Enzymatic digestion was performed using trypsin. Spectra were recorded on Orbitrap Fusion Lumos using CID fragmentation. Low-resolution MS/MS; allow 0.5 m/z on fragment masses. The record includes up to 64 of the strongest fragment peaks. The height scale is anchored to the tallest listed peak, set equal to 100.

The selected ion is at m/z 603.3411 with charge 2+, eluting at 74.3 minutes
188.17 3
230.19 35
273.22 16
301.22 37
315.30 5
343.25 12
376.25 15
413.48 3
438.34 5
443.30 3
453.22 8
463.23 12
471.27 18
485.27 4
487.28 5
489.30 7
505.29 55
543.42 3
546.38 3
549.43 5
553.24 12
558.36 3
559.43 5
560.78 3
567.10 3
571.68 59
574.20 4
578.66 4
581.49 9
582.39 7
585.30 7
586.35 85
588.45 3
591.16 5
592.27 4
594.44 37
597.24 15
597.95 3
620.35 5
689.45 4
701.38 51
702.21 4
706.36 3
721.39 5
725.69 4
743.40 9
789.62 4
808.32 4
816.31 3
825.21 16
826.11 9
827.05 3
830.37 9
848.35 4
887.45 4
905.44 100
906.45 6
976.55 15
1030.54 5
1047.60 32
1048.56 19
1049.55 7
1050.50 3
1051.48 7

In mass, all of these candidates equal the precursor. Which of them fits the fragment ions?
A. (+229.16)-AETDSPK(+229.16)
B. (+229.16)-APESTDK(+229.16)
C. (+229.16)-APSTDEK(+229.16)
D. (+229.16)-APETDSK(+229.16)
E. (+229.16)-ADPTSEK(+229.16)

Answer: C
Matched b and y ion counts: 6 for A, 7 for B, 12 for C, 9 for D and 8 for E.

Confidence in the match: 99%
Ion assignments: 376.25 (y1+), 505.29 (y2+), 620.35 (y3+), 721.39 (y4+), 808.32 (y5+), 905.44 (y6+), 453.22 (y6++), 301.22 (b1+), 485.27 (b3+), 586.35 (b4+), 701.38 (b5+), 830.37 (b6+), 487.28 (y2-H2O+), 887.45 (y6-H2O+), 273.22 (a1+), 558.36 (a4+), 594.44 (p-H2O++), 702.21 (b5+ isotope), 906.45 (y6+ isotope)